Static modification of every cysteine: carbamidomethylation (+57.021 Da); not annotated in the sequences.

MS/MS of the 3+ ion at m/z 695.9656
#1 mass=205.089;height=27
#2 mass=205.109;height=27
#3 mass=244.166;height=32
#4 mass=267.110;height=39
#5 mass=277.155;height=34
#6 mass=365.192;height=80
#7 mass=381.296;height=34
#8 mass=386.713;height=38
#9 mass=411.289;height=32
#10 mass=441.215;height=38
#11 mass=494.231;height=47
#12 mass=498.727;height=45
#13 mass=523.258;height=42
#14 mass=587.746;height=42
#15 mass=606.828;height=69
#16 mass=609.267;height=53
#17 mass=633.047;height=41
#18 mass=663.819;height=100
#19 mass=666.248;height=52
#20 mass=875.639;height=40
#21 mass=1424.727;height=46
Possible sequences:
  AVEHM[+15.9949]FETEDGSKDEW[+3.9949]R (0.40)
Neutral mass: 2084.875 Da
Annotation: y2 365.19, y4 609.27, y3 494.23, y8(2+) 498.73, y7(2+) 441.22

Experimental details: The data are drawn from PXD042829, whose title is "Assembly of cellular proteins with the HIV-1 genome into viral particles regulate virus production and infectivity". Source species: Homo sapiens. Recorded for this sample: strain: SupT1; material: Flag immunoprecipitate from cell lysate. Digestion enzyme: trypsin. Which instrument? Q Exactive. Fragment peaks have been charge-reduced to 1+ wherever their charge could be determined.